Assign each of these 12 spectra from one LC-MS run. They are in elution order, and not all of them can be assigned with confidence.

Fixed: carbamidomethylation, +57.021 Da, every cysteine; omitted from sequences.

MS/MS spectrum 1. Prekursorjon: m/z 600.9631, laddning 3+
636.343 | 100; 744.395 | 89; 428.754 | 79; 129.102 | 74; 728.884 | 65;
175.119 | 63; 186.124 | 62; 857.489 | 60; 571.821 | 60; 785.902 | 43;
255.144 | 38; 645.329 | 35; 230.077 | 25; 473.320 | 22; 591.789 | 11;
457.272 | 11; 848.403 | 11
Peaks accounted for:
| m/z | ion |
|---|---|
| 175.119 | y1+ |
| 230.077 | b2+ |
| 473.320 | y4+ |
| 571.821 | y10++ |
| 636.343 | y11++ |
| 728.884 | y13++ |
| 785.902 | y14++ |
Sequence: DNNGQEGNRINDVAKR as its M+1 isotope - 90%

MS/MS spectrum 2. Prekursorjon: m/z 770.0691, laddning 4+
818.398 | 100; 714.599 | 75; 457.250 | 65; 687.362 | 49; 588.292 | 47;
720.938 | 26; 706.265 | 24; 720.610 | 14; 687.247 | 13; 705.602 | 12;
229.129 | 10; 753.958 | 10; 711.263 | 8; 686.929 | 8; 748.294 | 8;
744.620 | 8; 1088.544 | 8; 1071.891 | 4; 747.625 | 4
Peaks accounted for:
| m/z | ion |
|---|---|
| 229.129 | y4++ |
| 457.250 | y4+ |
| 588.292 | y5+ |
| 686.929 | b20+++ |
| 687.362 | y6+ |
| 720.610 | b21+++ |
| 720.938 | b21+++ isotope |
| 818.398 | y7+ |
| 1071.891 | b21-NH3++ |
Sequence: MMNHGQMMDHGDGHGHGGGNTVMVMPGQR as its M+1 isotope - 30%; MMNHGQMMDHGDGHGHGGGN(deam)TVMVMPGQR - 10%; MMN(deam)HGQMMDHGDGHGHGGGNTVMVMPGQR - 10%

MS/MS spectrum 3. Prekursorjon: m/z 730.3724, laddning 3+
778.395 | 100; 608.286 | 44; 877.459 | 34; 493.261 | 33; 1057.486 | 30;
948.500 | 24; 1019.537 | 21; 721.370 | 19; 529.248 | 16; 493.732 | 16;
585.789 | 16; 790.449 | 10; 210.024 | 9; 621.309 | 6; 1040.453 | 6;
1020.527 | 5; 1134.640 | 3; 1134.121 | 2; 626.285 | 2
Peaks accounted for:
| m/z | ion |
|---|---|
| 493.261 | y5+ |
| 608.286 | y6+ |
| 626.285 | b7-NH3+ |
| 721.370 | y7+ |
| 778.395 | y8+ |
| 877.459 | y9+ |
| 948.500 | y10+ |
| 1019.537 | y11+ |
| 1040.453 | b12-NH3+ |
| 1057.486 | b12+ |
Sequence: LDNGSGVTGQGALAAVGLN(deam)SGTTK - 90%

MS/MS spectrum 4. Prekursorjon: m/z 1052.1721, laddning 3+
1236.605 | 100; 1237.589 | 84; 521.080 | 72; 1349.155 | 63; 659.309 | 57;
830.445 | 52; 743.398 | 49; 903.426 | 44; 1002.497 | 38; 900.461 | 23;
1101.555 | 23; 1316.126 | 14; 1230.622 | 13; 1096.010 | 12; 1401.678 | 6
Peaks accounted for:
| m/z | ion |
|---|---|
| 659.309 | y6+ |
| 900.461 | y9+ |
| 1096.010 | y20++ |
| 1236.605 | y23++ |
| 1349.155 | y25++ |
Sequence: IGGDNPQPAIMQECRDALTSVAGIPASDNR as its M+1 isotope - 55%

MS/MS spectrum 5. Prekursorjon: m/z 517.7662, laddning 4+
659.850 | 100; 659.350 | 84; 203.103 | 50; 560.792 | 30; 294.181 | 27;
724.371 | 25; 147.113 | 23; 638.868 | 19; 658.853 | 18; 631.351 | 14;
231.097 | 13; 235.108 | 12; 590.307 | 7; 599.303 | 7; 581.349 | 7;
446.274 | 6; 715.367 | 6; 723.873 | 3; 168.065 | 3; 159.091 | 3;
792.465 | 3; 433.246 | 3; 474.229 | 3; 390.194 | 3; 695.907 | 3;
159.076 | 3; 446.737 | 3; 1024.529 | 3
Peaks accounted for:
| m/z | ion |
|---|---|
| 147.113 | y1+ |
| 294.181 | y2+ |
| 581.349 | y11++ |
| 638.868 | y12++ |
| 792.465 | y7+ |
Sequence: GDFNDEIDAGLKAGIEKFK as its M+1 isotope - 45%; GDFNDEIDAGIKAGIEKFK as its M+1 isotope - 45%
I/L variants: identical fragment masses.

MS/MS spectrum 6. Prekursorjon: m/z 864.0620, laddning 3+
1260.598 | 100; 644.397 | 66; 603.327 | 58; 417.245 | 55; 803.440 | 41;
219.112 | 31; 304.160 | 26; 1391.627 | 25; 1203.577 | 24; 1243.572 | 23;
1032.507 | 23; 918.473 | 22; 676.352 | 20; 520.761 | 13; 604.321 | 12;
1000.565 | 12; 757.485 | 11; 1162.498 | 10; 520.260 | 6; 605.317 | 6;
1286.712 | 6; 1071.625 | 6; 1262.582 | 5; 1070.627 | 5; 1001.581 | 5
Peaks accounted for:
| m/z | ion |
|---|---|
| 219.112 | b2+ |
| 304.160 | y2+ |
| 417.245 | y3+ |
| 603.327 | y4+ |
| 605.317 | b5+ |
| 676.352 | b6+ |
| 803.440 | y6+ |
| 918.473 | y7+ |
| 1032.507 | y8+ |
| 1162.498 | b11-H2O+ |
| 1203.577 | y10+ |
| 1243.572 | y11-NH3+ |
| 1260.598 | y11+ |
Sequence: FALCLAGDCATM(ox)GGNNDSLWLER as its M+3 isotope - 90%

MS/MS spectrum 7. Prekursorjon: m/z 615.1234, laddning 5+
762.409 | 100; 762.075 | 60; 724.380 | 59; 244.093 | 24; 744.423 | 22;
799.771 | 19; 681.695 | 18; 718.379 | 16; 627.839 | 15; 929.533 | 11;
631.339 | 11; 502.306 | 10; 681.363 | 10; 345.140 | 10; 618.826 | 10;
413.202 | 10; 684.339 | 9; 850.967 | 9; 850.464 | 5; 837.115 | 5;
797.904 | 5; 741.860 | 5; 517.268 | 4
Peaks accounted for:
| m/z | ion |
|---|---|
| 244.093 | int(DQ) |
| 345.140 | int(TDQ) |
| 413.202 | b4-H2O+ |
| 502.306 | y4+ |
| 631.339 | y5+ |
| 681.363 | y17+++ |
| 681.695 | y17+++ isotope |
| 724.380 | y18+++ |
| 744.423 | y6+ |
| 762.075 | y19+++ |
| 762.409 | y19+++ isotope |
| 799.771 | y20+++ |
| 850.464 | y14++ |
| 850.967 | y14++ isotope |
| 929.533 | y8+ |
Sequence: ETVTDQLLEDQVHKNIFMGKLEDVLR as its M+1 isotope - 85%

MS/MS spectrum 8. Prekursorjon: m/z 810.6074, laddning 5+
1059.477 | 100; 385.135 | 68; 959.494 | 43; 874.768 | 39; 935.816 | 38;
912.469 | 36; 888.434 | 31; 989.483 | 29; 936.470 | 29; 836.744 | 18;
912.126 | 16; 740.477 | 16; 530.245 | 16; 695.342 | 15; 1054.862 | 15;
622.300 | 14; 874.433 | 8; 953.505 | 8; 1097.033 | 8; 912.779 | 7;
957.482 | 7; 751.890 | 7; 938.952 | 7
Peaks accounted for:
| m/z | ion |
|---|---|
| 530.245 | b10++ |
| 622.300 | b12++ |
| 695.342 | y11++ |
| 740.477 | y6+ |
| 751.890 | y12++ |
| 836.744 | y22+++ |
| 874.433 | y23+++ |
| 874.768 | y23+++ isotope |
| 888.434 | y15++ |
| 912.126 | y24+++ |
| 935.816 | y25+++ |
| 938.952 | y16++ |
| 959.494 | y26+++ |
| 989.483 | y17++ |
| 1059.477 | b10+ |
Sequence: AEIKDVCAGDIAALIGMKDVTTGDTLCDMDKPIILER as its M+1 isotope - 90%

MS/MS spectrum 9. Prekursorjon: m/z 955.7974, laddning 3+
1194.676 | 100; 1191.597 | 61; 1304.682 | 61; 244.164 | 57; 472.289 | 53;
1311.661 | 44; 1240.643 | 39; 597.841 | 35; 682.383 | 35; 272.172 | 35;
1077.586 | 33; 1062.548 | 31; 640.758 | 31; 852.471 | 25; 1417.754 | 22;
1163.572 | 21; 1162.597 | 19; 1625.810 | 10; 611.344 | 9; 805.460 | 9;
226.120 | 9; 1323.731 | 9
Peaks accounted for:
| m/z | ion |
|---|---|
| 244.164 | y2+ |
| 597.841 | y10++ |
| 611.344 | y5-NH3+ |
| 640.758 | b10++ |
| 1162.597 | y19++ |
| 1194.676 | y10+ |
| 1323.731 | y11+ |
Sequence: IECHYFMNNAFLEPDQLIRDLPK as its M+2 isotope - 55%

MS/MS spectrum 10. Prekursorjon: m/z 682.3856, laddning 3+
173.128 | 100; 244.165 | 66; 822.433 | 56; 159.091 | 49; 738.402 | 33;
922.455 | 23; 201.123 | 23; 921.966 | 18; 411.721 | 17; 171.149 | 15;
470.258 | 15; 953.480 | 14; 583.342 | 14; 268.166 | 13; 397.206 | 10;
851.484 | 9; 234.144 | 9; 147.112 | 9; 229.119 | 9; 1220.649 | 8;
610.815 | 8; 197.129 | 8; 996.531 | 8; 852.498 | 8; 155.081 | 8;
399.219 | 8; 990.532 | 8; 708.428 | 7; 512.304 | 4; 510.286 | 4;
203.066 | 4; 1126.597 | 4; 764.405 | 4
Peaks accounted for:
| m/z | ion |
|---|---|
| 147.112 | y1+ |
| 234.144 | y2+ |
| 268.166 | int(PGI) |
| 397.206 | y3+ |
| 399.219 | b4+ |
| 411.721 | y7++ |
| 512.304 | b5+ |
| 708.428 | b7+ |
| 822.433 | y7+ |
Sequence: LGVEIPVVPGIM(ox)PITNYSK as its M+2 isotope - 65%; LGVEIPVVP(ox)GIMPITNYSK as its M+2 isotope - 10%
Positional isomers that this scan does not fully resolve.

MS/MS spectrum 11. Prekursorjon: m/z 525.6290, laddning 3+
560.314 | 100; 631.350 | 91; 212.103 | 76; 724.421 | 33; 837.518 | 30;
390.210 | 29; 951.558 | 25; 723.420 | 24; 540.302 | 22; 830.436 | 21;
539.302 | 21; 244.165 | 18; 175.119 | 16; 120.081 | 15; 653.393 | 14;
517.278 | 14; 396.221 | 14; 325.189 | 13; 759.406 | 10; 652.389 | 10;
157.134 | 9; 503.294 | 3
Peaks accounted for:
| m/z | ion |
|---|---|
| 120.081 | Imm-F |
| 175.119 | y1+ |
| 390.210 | y3+ |
| 503.294 | y4+ |
| 517.278 | b4+ |
| 560.314 | y5+ |
| 631.350 | y6+ |
| 723.420 | y13++ |
| 759.406 | b6+ |
| 830.436 | b7+ |
Sequence: QFQLIEAIAGLSQR as its M+1 isotope - 99%

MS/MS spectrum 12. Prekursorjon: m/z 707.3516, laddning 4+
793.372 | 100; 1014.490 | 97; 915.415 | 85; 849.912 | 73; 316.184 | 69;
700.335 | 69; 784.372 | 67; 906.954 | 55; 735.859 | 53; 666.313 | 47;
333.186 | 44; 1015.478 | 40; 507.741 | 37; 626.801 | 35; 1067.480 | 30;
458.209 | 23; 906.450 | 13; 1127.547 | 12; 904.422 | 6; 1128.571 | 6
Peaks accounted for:
| m/z | ion |
|---|---|
| 333.186 | y3+ |
| 458.209 | b8++ |
| 507.741 | b9++ |
| 626.801 | y11++ |
| 666.313 | y6+ |
| 700.335 | y12++ |
| 735.859 | y13++ |
| 784.372 | b7+ |
| 793.372 | y14++ |
| 849.912 | y15++ |
| 904.422 | y8+ |
| 906.450 | y16++ |
| 906.954 | y16++ isotope |
| 915.415 | b8+ |
| 1014.490 | b9+ |
| 1067.480 | y9+ |
| 1127.547 | b10+ |
Sequence: MDNRPVAMVILDAFGKYTHFADASR as its M+1 isotope - 99%

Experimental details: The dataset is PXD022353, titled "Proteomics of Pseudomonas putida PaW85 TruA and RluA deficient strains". The specimen is from Pseudomonas putida KT2440. The sample: strain: PaW85 (KT2440 isogenic); material: whole cells; genotype: truA deletion; medium: M9 glucose + casamino acids; time: mid-log phase. Digested with trypsin. The data come from LTQ Orbitrap XL.